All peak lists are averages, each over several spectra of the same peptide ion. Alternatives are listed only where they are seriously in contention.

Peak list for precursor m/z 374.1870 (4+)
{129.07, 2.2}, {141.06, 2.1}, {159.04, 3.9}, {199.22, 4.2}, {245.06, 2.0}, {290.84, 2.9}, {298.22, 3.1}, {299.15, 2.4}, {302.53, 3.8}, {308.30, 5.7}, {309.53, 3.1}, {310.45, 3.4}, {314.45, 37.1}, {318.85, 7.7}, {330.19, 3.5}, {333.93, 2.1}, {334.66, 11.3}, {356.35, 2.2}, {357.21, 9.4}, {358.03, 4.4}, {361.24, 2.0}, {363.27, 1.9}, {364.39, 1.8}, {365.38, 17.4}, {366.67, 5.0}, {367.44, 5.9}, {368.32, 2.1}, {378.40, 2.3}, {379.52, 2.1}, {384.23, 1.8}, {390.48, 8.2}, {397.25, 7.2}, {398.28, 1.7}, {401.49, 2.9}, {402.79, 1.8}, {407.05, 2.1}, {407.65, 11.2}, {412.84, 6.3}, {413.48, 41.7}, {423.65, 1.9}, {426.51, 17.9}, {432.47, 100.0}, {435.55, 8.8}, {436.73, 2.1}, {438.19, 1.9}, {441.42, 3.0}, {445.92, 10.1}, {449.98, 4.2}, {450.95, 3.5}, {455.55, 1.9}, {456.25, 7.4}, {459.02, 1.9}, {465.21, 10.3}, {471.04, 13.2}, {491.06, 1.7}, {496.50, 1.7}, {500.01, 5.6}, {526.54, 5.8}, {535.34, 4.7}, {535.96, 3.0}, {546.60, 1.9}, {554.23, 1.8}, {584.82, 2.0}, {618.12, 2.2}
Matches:
1) TGS[Phospho]VEAHHVVHIK (0.65)
2) T[Phospho]GSVEAHHVVHIK (0.30)
Fragment ions, taking the likeliest candidate:
{129.07, 2.2} (?), {141.06, 2.1} (?), {159.04, 3.9} (b2), {199.22, 4.2} (?), {245.06, 2.0} (?), {290.84, 2.9} (?), {298.22, 3.1} (?), {299.15, 2.4} (?), {302.53, 3.8} (?), {308.30, 5.7} (?), {309.53, 3.1} (?), {310.45, 3.4} (?), {314.45, 37.1} (y8+++), {318.85, 7.7} (?), {330.19, 3.5} (?), {333.93, 2.1} (?), {334.66, 11.3} (?), {356.35, 2.2} (?), {357.21, 9.4} (y9+++), {358.03, 4.4} (?), {361.24, 2.0} (?), {363.27, 1.9} (?), {364.39, 1.8} (?), {365.38, 17.4} (?), {366.67, 5.0} (?), {367.44, 5.9} (?), {368.32, 2.1} (?), {378.40, 2.3} (?), {379.52, 2.1} (?), {384.23, 1.8} (?), {390.48, 8.2} (y10+++), {397.25, 7.2} (y3), {398.28, 1.7} (y3 M+1), {401.49, 2.9} (?), {402.79, 1.8} (?), {407.05, 2.1} (?), {407.65, 11.2} (?), {412.84, 6.3} (?), {413.48, 41.7} (y11-H3PO4+++), {423.65, 1.9} (?), {426.51, 17.9} (?), {432.47, 100.0} (y12-H3PO4+++), {435.55, 8.8} (y7++), {436.73, 2.1} (?), {438.19, 1.9} (?), {441.42, 3.0} (?), {445.92, 10.1} (y11+++), {449.98, 4.2} (?), {450.95, 3.5} (?), {455.55, 1.9} (?), {456.25, 7.4} (b5-H3PO4), {459.02, 1.9} (?), {465.21, 10.3} (y12+++), {471.04, 13.2} (y8++), {491.06, 1.7} (?), {496.50, 1.7} (?), {500.01, 5.6} (?), {526.54, 5.8} (?), {535.34, 4.7} (y9++), {535.96, 3.0} (?), {546.60, 1.9} (?), {554.23, 1.8} (?), {584.82, 2.0} (?), {618.12, 2.2} (?)

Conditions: The analysed material came from Plasmodium falciparum. Ions fragmented via CID. Fragment m/z values are accurate only to about 0.5.